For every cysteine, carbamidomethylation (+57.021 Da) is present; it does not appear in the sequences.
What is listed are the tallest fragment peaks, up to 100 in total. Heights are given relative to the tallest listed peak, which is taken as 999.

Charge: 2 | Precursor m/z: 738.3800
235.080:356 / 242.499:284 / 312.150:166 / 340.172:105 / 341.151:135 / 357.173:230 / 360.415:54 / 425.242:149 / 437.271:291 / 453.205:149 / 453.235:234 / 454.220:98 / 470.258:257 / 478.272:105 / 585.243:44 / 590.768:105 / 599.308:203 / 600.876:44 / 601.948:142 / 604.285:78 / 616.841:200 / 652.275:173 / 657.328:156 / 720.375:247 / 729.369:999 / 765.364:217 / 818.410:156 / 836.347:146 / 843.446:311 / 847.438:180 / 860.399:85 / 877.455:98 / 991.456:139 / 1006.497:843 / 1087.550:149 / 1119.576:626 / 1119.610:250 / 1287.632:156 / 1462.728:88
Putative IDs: {"QDLIYMLSHDLK": "good"}
Theoretical neutral mass: 1474.7490 Da; Bonds covered: 5 of 11; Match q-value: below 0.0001; Order taken from the database: Q1-D2, M6-L7, S8-K12
Matched peaks: y5+ 599.31 | y7+ 843.45 | y8+ 1006.50 | y9+ 1119.58 | y10++ 616.84 | b3+ 357.17 | b4+ 470.26 | b7+ 877.46 | b4-NH3+ 453.24 | prec-H2O++ 729.37 | int. LSHD 453.21

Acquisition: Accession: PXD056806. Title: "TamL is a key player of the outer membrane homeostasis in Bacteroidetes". Sample organism: Flavobacterium johnsoniae. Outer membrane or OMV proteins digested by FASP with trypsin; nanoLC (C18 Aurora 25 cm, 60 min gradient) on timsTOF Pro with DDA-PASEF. Experimental condition: medium: CYE medium. The digesting enzyme was trypsin. Spectra were acquired on timsTOF Pro.